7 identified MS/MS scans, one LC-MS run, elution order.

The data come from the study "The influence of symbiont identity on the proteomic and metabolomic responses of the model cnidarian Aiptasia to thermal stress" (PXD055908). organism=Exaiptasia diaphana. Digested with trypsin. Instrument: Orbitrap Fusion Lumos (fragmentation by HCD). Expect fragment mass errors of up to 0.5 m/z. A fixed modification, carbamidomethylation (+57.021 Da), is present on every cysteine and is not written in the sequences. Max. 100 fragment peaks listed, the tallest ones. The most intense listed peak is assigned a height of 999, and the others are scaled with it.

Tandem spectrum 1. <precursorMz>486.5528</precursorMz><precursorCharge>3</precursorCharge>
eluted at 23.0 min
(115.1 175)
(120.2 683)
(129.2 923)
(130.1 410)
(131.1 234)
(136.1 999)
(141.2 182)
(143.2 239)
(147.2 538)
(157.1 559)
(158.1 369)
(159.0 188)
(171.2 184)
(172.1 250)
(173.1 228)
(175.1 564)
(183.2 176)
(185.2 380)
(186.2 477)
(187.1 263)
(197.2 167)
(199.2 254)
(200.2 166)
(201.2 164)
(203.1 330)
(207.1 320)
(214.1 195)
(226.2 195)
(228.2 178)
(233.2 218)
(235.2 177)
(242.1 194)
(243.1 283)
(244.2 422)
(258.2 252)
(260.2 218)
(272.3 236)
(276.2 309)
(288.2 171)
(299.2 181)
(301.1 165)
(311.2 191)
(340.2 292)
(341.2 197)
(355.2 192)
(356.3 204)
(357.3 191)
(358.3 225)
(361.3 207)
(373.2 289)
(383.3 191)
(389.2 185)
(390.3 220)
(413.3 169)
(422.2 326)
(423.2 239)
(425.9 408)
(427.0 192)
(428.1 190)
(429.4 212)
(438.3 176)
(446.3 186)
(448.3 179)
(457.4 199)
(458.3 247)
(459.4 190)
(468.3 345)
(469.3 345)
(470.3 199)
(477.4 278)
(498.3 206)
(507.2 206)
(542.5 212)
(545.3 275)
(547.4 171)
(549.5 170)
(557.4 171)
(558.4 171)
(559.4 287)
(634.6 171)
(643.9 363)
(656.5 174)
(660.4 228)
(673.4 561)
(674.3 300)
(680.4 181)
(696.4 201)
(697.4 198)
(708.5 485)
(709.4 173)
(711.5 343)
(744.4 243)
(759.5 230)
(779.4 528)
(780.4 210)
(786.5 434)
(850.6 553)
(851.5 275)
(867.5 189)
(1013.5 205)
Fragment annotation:
| m/z | ion |
|---|---|
| 147.2 | y1 +K |
| 422.2 | y4 +GAF |
| 559.4 | y5 +H |
| 779.4 | y7 +GY |
| 390.3 | y7++ |
| 850.6 | y8 +A |
| 425.9 | y8++ |
| 1013.5 | y9 +Y |
| 507.2 | y9++ |
| 203.1 | b2 +SD |
| 260.2 | b3 +G |
| 340.2 | b7++ |
| 547.4 | b11++ |
| 656.5 | b13++ +AF |
| 129.2 | y1-H2O |
| 276.2 | y2-H2O |
| 242.1 | b3-H2O |
| 175.1 | a2 |
| 120.2 | immonium F |
| 136.1 | immonium Y |
| 780.4 | y7 M+1 |
| 851.5 | y8 M+1 |
Proposed peptide: SDGNAYAGYHGAFK 99%
Modified residues: none; Elemental formula: C65H88N18O21; Mass error: -0.4 ppm

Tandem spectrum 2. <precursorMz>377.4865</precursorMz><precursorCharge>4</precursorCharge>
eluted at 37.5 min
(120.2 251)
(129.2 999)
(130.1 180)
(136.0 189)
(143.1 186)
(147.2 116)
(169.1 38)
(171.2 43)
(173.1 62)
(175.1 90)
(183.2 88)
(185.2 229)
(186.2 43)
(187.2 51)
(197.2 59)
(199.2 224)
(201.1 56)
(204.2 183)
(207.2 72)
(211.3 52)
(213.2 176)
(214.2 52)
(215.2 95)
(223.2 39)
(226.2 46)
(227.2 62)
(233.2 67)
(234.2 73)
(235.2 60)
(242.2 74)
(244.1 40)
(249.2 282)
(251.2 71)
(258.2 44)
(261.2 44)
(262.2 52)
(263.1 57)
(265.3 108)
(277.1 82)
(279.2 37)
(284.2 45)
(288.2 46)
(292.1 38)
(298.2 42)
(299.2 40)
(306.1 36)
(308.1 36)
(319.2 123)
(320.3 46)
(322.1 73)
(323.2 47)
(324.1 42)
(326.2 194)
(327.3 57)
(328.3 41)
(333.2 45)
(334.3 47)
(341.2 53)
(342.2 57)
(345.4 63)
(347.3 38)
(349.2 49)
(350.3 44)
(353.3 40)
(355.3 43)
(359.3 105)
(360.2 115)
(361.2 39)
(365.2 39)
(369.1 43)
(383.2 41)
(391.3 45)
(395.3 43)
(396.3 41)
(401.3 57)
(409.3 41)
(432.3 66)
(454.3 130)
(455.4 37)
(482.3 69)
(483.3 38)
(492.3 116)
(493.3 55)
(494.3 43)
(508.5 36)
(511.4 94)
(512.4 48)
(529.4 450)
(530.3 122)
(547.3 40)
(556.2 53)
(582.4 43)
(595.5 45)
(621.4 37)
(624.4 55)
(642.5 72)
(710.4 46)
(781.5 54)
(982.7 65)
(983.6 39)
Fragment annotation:
| m/z | ion |
|---|---|
| 147.2 | y1 +K |
| 204.2 | y2 +G |
| 319.2 | y3 +D |
| 432.3 | y4 +L |
| 529.4 | y5 +P |
| 265.3 | y5++ |
| 982.7 | y9 |
| 227.2 | b2 +II |
| 284.2 | b3 +G |
| 454.3 | b13+++ |
| 129.2 | y1-H2O |
| 511.4 | y5-H2O |
| 360.2 | b7-H2O++ |
| 199.2 | a2 or b4++ |
| 530.3 | y5 M+1 |
| 983.6 | y9 M+1 |
Proposed peptide: IIGIKPDLKPLDGK 99%
Modified residues: none; Elemental formula: C70H123N17O19; Mass error: -0.8 ppm

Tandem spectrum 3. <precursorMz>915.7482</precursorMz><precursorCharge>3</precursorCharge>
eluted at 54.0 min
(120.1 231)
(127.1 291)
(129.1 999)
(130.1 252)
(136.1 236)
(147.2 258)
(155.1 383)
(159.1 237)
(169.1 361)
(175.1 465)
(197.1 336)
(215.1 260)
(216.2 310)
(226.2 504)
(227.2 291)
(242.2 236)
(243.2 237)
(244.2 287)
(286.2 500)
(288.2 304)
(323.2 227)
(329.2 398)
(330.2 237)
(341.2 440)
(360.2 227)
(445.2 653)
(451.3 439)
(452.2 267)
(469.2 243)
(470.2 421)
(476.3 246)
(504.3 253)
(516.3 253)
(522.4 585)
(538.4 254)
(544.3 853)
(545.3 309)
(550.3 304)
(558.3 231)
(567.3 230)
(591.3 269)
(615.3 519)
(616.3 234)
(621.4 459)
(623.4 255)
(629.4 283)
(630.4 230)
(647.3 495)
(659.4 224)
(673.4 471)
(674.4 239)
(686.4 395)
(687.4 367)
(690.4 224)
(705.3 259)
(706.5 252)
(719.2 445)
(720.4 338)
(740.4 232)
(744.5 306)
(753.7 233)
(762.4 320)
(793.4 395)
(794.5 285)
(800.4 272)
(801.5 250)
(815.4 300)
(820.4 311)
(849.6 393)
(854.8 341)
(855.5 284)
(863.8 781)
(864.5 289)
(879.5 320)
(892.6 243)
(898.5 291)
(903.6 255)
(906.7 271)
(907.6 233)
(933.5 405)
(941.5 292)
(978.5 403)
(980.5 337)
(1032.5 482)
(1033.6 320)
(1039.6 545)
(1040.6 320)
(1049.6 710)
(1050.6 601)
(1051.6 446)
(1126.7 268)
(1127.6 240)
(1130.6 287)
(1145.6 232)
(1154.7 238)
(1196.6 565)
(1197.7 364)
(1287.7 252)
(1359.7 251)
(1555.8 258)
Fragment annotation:
| m/z | ion |
|---|---|
| 147.2 | y1 +K |
| 451.3 | y4 +SGC |
| 226.2 | y4++ |
| 522.4 | y5 +A |
| 621.4 | y6 +V |
| 849.6 | y8 +EV |
| 978.5 | y9 +E |
| 1049.6 | y10 +A |
| 1196.6 | y11 +F |
| 1359.7 | y12 +Y |
| 1555.8 | y14 +PV |
| 591.3 | y16+++ +SK |
| 244.2 | b4++ |
| 647.3 | b5 +C |
| 744.5 | b6 +P |
| 815.4 | b7 +A |
| 1287.7 | b11 |
| 129.1 | y1-H2O |
| 504.3 | y5-H2O |
| 341.2 | b3-H2O |
| 469.2 | b4-H2O |
| 470.2 | b4-NH3 |
| 629.4 | b5-H2O |
| 120.1 | immonium F |
| 136.1 | immonium Y |
| 1050.6 | y10 M+1 |
| 1197.7 | y11 M+1 |
Proposed peptide: [Acetyl]-SDNKCPACSKPVYFAEEVVASGCK 98%
Modified residues: acetylation on the N-terminus; Elemental formula: C116H181N31O40S3; Mass error: -0.6 ppm

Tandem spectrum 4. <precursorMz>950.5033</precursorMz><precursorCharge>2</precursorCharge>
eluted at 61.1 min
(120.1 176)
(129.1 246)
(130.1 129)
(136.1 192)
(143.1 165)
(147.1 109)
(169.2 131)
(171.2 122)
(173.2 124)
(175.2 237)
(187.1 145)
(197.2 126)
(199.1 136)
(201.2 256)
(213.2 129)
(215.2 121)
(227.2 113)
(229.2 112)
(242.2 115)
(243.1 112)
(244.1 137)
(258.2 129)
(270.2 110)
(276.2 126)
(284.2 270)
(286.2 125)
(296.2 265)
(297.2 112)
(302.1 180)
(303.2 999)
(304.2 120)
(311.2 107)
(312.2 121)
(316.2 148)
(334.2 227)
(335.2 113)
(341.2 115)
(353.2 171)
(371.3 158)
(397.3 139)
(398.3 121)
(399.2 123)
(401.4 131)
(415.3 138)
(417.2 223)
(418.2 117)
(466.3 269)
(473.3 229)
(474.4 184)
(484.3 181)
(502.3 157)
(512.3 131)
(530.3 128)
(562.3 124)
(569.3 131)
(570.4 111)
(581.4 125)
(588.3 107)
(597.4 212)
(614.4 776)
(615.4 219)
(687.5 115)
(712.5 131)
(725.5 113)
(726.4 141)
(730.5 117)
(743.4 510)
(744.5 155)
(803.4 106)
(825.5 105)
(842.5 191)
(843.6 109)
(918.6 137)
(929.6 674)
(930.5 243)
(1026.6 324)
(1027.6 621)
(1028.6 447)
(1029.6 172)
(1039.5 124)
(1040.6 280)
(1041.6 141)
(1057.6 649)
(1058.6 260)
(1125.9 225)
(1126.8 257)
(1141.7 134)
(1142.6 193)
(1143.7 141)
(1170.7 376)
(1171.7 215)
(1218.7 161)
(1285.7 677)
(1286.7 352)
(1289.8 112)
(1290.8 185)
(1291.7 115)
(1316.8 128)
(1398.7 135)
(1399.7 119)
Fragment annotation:
| m/z | ion |
|---|---|
| 175.2 | y1 +R |
| 303.2 | y2 +Q |
| 418.2 | y3 +D |
| 614.4 | y5 +PV |
| 743.4 | y6 +E |
| 842.5 | y7 +V |
| 929.6 | y8 +S |
| 1057.6 | y9 +Q |
| 1170.7 | y10 +I |
| 1285.7 | y11 +D |
| 1398.7 | y12 +I |
| 201.2 | b2 +LS |
| 415.3 | b4 +IT |
| 502.3 | b5 +S |
| 615.4 | b6 +I |
| 730.5 | b7 +D |
| 726.4 | y6-NH3 |
| 1039.5 | y9-H2O |
| 296.2 | b3-H2O |
| 397.3 | b4-H2O |
| 484.3 | b5-H2O |
| 712.5 | b7-H2O |
| 173.2 | a2 |
| 286.2 | a3 or y2-NH3 |
| 597.4 | b6-H2O or y5-NH3 |
| 825.5 | b8-H2O or y7-NH3 |
| 1040.6 | b10-H2O or y9-NH3 |
| 744.5 | y6 M+1 |
| 930.5 | y8 M+1 |
| 1171.7 | y10 M+1 |
| 1399.7 | y12 M+1 |
Proposed peptide: LSITSIDIQSVEPVDQR 99%
Modified residues: none; Elemental formula: C81H138N22O30; Mass error: -1.5 ppm

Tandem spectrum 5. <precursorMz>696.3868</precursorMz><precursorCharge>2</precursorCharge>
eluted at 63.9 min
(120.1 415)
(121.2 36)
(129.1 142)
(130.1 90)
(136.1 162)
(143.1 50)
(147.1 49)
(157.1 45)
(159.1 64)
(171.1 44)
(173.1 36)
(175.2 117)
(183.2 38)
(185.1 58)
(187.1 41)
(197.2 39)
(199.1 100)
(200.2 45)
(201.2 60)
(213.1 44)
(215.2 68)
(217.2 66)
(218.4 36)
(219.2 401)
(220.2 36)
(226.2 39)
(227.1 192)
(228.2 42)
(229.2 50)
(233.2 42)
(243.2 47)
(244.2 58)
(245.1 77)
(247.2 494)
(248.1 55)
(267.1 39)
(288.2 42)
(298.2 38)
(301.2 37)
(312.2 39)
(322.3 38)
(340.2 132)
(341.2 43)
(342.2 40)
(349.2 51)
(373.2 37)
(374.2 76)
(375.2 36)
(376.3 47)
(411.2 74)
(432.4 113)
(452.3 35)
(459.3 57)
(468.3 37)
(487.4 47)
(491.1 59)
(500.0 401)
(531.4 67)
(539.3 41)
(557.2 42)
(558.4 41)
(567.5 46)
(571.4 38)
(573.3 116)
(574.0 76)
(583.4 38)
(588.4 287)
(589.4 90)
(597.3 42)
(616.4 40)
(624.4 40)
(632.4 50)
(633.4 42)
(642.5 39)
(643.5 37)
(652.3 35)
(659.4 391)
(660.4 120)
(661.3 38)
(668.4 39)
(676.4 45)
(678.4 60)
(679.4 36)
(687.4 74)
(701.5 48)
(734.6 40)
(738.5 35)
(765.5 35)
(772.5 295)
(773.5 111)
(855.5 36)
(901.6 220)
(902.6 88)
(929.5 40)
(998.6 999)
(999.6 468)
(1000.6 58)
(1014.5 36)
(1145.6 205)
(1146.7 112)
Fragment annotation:
| m/z | ion |
|---|---|
| 175.2 | y1 +R |
| 288.2 | y2 +L |
| 432.4 | y4 +GS |
| 531.4 | y5 +V |
| 588.4 | y6 +G |
| 659.4 | y7 +A |
| 772.5 | y8 +I |
| 901.6 | y9 +E |
| 998.6 | y10 +P |
| 500.0 | y10++ |
| 1145.6 | y11 +F |
| 573.3 | y11++ |
| 247.2 | b2 +VF |
| 157.1 | y1-H2O |
| 571.4 | y6-NH3 |
| 229.2 | b2-H2O |
| 376.3 | b3-H2O |
| 219.2 | a2 |
| 120.1 | immonium F |
| 589.4 | y6 M+1 |
| 660.4 | y7 M+1 |
| 773.5 | y8 M+1 |
| 902.6 | y9 M+1 |
| 999.6 | y10 M+1 |
| 1146.7 | y11 M+1 |
Proposed peptide: VFFPEIAGVGSLR 99%
Modified residues: none; Elemental formula: C66H102N16O17; Mass error: -1.3 ppm

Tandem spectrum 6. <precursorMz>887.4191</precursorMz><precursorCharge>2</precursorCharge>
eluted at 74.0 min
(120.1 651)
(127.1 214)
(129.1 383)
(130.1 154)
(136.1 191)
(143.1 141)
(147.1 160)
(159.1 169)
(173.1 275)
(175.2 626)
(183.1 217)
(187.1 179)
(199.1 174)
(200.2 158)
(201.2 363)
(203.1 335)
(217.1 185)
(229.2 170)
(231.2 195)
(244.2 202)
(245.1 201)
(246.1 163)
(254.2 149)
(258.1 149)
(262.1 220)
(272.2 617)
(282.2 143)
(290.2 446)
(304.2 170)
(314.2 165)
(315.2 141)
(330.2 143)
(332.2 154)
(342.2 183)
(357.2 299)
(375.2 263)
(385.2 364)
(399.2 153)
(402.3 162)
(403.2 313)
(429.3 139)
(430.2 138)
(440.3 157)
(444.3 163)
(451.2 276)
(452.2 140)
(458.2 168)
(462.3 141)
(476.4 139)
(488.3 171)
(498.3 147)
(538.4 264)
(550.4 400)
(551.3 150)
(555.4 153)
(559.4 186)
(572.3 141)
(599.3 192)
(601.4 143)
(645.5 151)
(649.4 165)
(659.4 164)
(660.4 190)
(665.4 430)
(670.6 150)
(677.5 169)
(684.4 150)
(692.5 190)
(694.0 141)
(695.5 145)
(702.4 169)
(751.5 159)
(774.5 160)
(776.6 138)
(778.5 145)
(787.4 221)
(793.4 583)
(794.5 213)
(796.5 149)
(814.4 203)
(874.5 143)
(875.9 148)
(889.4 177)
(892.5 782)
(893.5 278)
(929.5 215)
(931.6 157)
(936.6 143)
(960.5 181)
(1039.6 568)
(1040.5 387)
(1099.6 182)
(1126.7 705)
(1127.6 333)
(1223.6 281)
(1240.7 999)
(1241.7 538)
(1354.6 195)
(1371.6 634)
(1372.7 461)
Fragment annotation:
| m/z | ion |
|---|---|
| 175.2 | y1 +R |
| 304.2 | y2 +E |
| 451.2 | y3 +F |
| 550.4 | y4 +V |
| 665.4 | y5 +D |
| 793.4 | y6 +Q |
| 892.5 | y7 +V |
| 1039.6 | y8 +F |
| 1126.7 | y9 +S |
| 1240.7 | y10 +N |
| 1371.6 | y11 +M |
| 203.1 | b2 +AM |
| 290.2 | b3 +S |
| 403.2 | b4 +I |
| 874.5 | y7-H2O |
| 1223.6 | y10-NH3 |
| 1354.6 | y11-NH3 |
| 272.2 | b3-H2O |
| 385.2 | b4-H2O |
| 262.1 | a3 |
| 375.2 | a4 |
| 120.1 | immonium F |
| 551.3 | y4 M+1 |
| 794.5 | y6 M+1 |
| 893.5 | y7 M+1 |
| 1040.5 | y8 M+1 |
| 1127.6 | y9 M+1 |
| 1241.7 | y10 M+1 |
| 1372.7 | y11 M+1 |
Proposed peptide: AMSIMNSFVQDVFER 99%
Modified residues: none; Elemental formula: C77H120N20O24S2; Mass error: +0.6 ppm

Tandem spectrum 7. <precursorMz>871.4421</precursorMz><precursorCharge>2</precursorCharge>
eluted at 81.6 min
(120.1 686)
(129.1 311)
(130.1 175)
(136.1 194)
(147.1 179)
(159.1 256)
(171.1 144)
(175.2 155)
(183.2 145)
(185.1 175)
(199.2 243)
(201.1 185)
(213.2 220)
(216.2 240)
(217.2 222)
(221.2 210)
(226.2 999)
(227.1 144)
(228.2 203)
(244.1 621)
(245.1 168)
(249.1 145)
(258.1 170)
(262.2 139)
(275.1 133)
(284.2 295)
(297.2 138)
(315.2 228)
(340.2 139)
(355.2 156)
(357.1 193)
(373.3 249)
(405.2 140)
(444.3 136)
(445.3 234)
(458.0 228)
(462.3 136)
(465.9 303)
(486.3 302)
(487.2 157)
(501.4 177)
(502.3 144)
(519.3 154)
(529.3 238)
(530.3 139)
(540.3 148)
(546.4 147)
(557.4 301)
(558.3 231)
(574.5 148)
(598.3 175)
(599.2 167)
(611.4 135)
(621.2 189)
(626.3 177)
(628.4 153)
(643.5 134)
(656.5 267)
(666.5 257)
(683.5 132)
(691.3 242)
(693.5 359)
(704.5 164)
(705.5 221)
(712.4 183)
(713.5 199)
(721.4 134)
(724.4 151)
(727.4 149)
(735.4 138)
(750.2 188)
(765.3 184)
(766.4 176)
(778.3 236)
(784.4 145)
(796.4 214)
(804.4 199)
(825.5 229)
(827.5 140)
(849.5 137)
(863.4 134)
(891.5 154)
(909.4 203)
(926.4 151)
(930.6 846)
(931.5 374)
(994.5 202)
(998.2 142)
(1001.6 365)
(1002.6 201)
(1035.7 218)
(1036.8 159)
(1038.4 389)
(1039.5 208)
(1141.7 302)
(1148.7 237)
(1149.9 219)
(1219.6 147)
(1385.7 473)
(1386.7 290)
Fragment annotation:
| m/z | ion |
|---|---|
| 147.1 | y1 +K |
| 519.3 | y5 |
| 666.5 | y6 +F |
| 765.3 | y7 +V |
| 994.5 | y9 +ND |
| 1141.7 | y10 +F |
| 1385.7 | y12 +PF |
| 693.5 | y12++ |
| 750.2 | y13++ +L |
| 244.1 | b3 +GSV |
| 357.1 | b4 +L |
| 129.1 | y1-H2O |
| 226.2 | b3-H2O |
| 216.2 | a3 or y2-H2O |
| 120.1 | immonium F |
| 1386.7 | y12 M+1 |
Proposed peptide: GSVLPFFNDVFDGLSK 99%
Modified residues: none; Elemental formula: C82H120N18O24; Mass error: -1.5 ppm